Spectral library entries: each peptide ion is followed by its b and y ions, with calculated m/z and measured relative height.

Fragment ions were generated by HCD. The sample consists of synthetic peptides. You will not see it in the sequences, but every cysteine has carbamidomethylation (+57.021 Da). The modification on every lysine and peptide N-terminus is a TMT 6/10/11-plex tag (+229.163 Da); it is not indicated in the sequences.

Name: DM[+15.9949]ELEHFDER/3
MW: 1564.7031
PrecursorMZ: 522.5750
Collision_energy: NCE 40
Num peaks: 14
175.119 40 y1
304.162 100 y2
345.197 29 b1
352.162 23 y5^2
419.188 14 y3
492.233 13 b2
500.734 3 b6^2
566.257 35 y4
621.275 21 b3
703.316 19 y5
734.359 5 b4
832.358 7 y6
863.402 6 b5
945.442 2 y7

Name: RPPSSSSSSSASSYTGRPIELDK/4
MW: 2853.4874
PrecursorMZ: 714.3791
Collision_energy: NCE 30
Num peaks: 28
334.208 6 b4^2
376.276 100 y1
386.271 12 b1
464.756 12 b7^2
472.287 12 y6^2
491.303 12 y2
508.272 25 b8^2
551.788 19 b9^2
578.848 12 y8^2
595.304 38 b10^2
604.387 19 y3
629.372 25 y9^2
630.823 56 b11^2
637.983 94 b17^3
674.339 38 b12^2
710.904 38 y10^2
717.855 19 b13^2
733.429 25 y4
754.420 38 y11^2
797.936 81 y12^2
823.748 19 y22^3
827.080 31 b22^3
833.454 56 y13^2
876.970 31 y14^2
920.486 50 y15^2
943.566 75 y6
964.002 31 y16^2
1007.518 19 y17^2

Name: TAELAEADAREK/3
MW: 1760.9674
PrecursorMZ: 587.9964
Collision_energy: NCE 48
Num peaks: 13
331.218 37 b1
366.732 15 y4^2
376.276 26 y1
402.255 40 b2
505.318 26 y2
531.298 100 b3
644.382 38 b4
661.419 1 y3
715.419 21 b5
732.457 7 y4
844.461 5 b6
1030.525 2 b8
1118.600 2 y8